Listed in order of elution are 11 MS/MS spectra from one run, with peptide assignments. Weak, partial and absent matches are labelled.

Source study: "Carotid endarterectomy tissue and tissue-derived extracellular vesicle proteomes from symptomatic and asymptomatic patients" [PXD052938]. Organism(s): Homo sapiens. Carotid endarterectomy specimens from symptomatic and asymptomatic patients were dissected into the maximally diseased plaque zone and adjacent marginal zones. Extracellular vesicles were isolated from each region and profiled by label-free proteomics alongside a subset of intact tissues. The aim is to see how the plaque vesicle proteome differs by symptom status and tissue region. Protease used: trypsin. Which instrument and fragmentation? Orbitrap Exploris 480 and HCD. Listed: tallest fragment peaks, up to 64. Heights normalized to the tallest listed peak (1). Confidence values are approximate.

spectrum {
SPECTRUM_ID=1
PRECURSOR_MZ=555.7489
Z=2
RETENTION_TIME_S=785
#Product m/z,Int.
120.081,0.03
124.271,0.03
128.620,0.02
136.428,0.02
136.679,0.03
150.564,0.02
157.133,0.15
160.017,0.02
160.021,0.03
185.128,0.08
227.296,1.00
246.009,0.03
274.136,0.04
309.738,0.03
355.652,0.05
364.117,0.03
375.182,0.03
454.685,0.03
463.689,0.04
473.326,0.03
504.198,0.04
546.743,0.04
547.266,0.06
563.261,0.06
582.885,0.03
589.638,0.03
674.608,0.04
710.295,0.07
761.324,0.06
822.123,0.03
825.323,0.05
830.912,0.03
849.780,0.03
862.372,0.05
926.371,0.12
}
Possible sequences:
#1 ALTDM(diox)PQM(ox)R	medium, 75%
#2 ALTDM(diox)P(ox)QMR	very low, 15%
Marked peaks under the best match: 157.133 (a2), 926.371 (y7), 185.128 (b2), 710.295 (y5), 761.324 (y6-CH4SO), 547.266 (y4), 825.323 (y6), 862.372 (y7-CH4SO), 355.652 (y5++), 463.689 (y7++), 546.743 (parent-H2O++), 274.136 (y4++), 454.685 (y7-H2O++)

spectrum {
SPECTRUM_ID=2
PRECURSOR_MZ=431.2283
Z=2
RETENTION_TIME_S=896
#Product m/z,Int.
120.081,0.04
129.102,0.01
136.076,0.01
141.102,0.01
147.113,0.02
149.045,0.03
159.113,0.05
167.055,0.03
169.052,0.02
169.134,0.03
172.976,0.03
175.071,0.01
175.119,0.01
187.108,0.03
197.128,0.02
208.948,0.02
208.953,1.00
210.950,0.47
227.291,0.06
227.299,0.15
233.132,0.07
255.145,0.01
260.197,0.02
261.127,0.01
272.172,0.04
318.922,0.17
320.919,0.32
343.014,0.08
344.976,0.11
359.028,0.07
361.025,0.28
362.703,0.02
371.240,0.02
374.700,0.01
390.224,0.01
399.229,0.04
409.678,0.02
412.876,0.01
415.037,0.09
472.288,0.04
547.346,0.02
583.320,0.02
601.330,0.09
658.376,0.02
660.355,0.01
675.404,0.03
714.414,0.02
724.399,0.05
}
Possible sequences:
#1 M(ox)LETVPR	fairly high, 90%
Elemental formula: C36H64N10O12S
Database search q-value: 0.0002
Marked peaks: 601.330 (y5), 233.132 (a2), 399.229 (parent-CH4SO++), 272.172 (y2), 472.288 (y4), 714.414 (y6), 371.240 (y3), 583.320 (y5-H2O), 197.128 (b2-CH4SO), 175.119 (y1), 255.145 (y2-NH3), 261.127 (b2)

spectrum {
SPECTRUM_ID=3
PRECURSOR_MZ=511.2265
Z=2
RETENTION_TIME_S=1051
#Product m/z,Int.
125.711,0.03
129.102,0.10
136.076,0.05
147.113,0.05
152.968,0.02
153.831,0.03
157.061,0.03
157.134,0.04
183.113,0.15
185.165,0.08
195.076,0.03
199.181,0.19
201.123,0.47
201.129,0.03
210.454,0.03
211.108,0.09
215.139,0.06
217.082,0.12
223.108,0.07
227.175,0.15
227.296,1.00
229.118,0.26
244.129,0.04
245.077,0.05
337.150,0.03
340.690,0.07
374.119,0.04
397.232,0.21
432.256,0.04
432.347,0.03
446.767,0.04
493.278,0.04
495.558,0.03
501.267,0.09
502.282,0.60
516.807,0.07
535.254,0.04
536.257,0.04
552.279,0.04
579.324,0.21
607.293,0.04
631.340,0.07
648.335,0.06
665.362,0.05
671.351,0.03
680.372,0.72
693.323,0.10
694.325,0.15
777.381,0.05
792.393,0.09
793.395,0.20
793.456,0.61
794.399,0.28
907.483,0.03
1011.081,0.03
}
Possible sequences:
#1 DEEFPEQK	low, 60%
Marked peaks: 217.082 (a2), 129.102 (y1-H2O), 501.267 (y4), 648.335 (y5), 245.077 (b2), 147.113 (y1), 777.381 (y6), 374.119 (b3)

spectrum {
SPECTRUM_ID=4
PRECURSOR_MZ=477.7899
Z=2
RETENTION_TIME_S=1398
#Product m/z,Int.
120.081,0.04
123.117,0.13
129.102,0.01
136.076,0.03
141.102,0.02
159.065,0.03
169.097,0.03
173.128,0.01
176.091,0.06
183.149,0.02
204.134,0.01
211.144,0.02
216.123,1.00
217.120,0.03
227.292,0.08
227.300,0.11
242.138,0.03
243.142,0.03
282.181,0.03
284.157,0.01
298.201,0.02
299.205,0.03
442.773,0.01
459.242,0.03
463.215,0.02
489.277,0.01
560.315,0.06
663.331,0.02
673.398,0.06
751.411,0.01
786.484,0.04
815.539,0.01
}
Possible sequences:
#1 AIPIQ(deam)QRK	very low, 15%
#2 AIPIQQ(deam)RK	very low, 15%
Marked peaks under the best match: 673.398 (y5), 560.315 (y4), 282.181 (b3), 129.102 (y1-H2O)

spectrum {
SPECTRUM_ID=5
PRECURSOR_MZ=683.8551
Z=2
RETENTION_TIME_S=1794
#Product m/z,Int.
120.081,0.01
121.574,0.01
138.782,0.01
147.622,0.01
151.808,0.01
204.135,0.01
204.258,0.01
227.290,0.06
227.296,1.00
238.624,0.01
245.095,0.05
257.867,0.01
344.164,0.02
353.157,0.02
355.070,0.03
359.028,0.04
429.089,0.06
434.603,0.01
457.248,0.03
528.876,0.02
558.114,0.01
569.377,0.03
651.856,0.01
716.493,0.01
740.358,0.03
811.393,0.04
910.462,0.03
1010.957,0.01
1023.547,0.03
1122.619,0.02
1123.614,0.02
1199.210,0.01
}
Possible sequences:
#1 PM(ox)VLVAGQYSTGK	medium, 75%
#2 P(ox)MVLVAGQYSTGK	very low, 15%
Marked peaks under the best match: 245.095 (b2), 811.393 (y8), 910.462 (y9), 740.358 (y7), 457.248 (b4), 1023.547 (y10), 1123.614 (y11 iso1), 1122.619 (y11), 344.164 (b3), 204.135 (y2), 651.856 (parent-CH4SO++)

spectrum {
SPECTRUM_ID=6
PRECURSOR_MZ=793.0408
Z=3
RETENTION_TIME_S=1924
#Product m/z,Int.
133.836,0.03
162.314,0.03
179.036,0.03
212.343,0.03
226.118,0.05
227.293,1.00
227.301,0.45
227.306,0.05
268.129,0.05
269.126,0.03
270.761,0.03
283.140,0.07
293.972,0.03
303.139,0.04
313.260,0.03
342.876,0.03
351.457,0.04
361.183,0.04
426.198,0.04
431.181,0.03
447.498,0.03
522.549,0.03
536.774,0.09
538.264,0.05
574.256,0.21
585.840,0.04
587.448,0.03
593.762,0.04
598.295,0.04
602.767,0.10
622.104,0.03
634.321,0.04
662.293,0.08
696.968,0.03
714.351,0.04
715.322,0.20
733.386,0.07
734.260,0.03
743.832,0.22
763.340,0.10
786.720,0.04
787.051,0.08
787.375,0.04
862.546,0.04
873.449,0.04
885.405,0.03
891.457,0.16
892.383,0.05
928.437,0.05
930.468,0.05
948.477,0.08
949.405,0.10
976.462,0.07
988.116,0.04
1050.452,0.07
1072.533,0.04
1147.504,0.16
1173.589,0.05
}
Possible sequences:
#1 TGPP(ox)GPP(ox)GVVGPQGPTGETGPM(ox)GER	low, 55%
#2 TGPP(ox)GPP(ox)GVVGPQGPTGETGP(ox)MGER	very low, 10%
Marked peaks under the best match: 743.832 (y15++), 574.256 (y11++), 715.322 (y14++), 1147.504 (y11), 891.457 (b10), 763.340 (y7), 602.767 (y12++), 949.405 (y9), 948.477 (b11), 662.293 (y6), 1050.452 (y10), 283.140 (internal GPQ), 976.462 (y20++), 226.118 (internal PQ), 268.129 (internal GPP(ox)), 1173.589 (b13), 538.264 (internal PQGPTG), 892.383 (y8), 930.468 (b11-H2O), 873.449 (b10-H2O), 426.198 (b5), 593.762 (y12-H2O++), 303.139 (y5++), 361.183 (y3), 598.295 (y6-CH4SO), 885.405 (y9-CH4SO)

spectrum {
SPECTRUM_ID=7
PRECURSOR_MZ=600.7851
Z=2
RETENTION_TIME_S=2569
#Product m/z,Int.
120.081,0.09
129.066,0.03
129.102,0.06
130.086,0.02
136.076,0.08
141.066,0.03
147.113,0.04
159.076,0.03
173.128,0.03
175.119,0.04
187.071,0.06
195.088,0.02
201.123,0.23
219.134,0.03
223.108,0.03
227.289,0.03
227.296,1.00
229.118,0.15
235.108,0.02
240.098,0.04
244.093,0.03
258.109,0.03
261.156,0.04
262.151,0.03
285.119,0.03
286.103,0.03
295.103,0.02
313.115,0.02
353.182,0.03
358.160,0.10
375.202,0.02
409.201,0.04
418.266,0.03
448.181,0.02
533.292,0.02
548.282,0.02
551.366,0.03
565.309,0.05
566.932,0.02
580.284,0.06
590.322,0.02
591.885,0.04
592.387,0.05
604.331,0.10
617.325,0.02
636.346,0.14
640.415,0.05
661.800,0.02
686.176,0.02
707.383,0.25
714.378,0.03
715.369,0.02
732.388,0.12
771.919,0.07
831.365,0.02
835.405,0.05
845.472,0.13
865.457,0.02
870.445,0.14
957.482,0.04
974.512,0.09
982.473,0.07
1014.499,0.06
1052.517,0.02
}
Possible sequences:
#1 ADGSYAAW(kyn)LSR	fairly high, 90%
Elemental formula: C52H77N15O18
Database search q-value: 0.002
Marked peaks: 707.383 (y6), 636.346 (y5), 870.445 (y7), 136.076 (immonium Y), 187.071 (b2), 1014.499 (y9), 565.309 (y4), 175.119 (y1), 957.482 (y8), 244.093 (b3), 262.151 (y2), 159.076 (a2), 313.115 (b4-H2O), 548.282 (y4-NH3), 375.202 (internal AW(kyn)L)

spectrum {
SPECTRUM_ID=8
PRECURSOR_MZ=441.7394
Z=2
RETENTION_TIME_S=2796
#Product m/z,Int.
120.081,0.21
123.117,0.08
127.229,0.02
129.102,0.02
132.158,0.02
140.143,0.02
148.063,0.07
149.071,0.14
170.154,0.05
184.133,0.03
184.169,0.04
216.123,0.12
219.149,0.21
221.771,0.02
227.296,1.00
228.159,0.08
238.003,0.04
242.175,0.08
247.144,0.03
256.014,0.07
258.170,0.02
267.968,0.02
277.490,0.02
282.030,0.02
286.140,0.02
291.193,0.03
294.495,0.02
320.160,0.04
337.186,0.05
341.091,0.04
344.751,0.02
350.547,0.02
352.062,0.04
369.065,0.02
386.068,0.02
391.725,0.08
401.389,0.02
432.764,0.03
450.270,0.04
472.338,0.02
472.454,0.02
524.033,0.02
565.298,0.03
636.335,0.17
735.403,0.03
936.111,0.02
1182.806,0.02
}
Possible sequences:
#1 FVADLW(kyn)K	fairly high, 90%
Elemental formula: C43H63N9O11
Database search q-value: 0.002
Marked peaks: 120.081 (immonium F), 219.149 (a2), 636.335 (y5), 337.186 (y2), 320.160 (y2-NH3), 450.270 (y3), 735.403 (y6), 247.144 (b2), 565.298 (y4), 286.140 (internal VAD), 129.102 (y1-H2O)

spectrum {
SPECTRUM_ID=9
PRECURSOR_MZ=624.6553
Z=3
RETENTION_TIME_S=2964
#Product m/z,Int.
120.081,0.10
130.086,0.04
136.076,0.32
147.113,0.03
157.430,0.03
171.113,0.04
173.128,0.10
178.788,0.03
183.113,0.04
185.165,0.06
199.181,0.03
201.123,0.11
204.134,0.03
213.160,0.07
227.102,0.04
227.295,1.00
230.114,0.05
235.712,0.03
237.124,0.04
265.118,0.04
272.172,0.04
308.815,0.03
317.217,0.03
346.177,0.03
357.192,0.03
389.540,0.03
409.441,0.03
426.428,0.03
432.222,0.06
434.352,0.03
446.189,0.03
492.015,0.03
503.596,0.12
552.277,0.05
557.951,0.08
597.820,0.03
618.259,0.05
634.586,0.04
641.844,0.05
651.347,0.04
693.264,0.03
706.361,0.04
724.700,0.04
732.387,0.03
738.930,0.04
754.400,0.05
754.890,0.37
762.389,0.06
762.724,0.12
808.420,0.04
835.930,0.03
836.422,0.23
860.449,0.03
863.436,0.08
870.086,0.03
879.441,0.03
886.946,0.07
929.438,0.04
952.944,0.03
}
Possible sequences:
#1 VTYPEEN(deam)RIFYLQAK	medium, 75%
#2 VTYPEENRIFYLQ(deam)AK	very low, 15%
Marked peaks under the best match: 754.890 (y12++), 136.076 (immonium Y), 836.422 (y13++), 503.596 (y12+++), 201.123 (b2), 120.081 (immonium F), 173.128 (a2), 557.951 (y13+++), 886.946 (y14++), 641.844 (y10++), 552.277 (b9++), 183.113 (b2-H2O), 706.361 (y11++), 130.086 (y1-NH3), 147.113 (y1), 346.177 (b3-H2O)

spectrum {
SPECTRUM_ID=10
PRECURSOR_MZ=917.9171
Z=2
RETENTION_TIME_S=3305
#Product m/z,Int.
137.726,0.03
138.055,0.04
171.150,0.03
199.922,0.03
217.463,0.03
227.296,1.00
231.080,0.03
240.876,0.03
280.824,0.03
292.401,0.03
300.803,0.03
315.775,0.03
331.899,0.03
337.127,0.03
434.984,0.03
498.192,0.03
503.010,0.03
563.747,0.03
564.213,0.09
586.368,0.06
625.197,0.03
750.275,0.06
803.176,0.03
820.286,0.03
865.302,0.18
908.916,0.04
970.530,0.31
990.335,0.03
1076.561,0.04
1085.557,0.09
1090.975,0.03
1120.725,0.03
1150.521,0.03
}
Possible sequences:
#1 M(ox)T(-h2o)AFDADDPATDNALLR	very low, 30%
#2 M(ox)TAFD(-h2o)ADDPATDNALLR	very low, 5%
Marked peaks under the best match: 970.530 (y9), 865.302 (b8), 1085.557 (y10), 564.213 (b5), 750.275 (b7), 586.368 (y5), 908.916 (parent-H2O++), 231.080 (b2)

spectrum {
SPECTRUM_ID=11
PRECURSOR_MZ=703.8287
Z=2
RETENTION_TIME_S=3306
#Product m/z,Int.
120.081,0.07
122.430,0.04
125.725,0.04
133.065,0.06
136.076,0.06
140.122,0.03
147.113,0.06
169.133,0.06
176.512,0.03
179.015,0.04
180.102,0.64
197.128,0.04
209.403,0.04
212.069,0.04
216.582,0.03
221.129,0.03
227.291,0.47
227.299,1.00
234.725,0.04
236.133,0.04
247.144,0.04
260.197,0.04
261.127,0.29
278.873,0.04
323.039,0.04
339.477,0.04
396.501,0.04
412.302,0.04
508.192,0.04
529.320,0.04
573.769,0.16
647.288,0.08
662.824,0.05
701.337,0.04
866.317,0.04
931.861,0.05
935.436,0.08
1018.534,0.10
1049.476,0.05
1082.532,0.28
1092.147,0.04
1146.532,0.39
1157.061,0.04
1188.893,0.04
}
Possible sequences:
#1 IM(ox)PNSFIMM(diox)FK	low, 45%
#2 IM(ox)PNSFIM(diox)MFK	low, 45%
Marked peaks under the best match: 1146.532 (y9), 261.127 (b2), 573.769 (y9++), 647.288 (y10++), 935.436 (y7), 120.081 (immonium F), 147.113 (y1), 1049.476 (y8), 197.128 (b2-CH4SO), 701.337 (y5)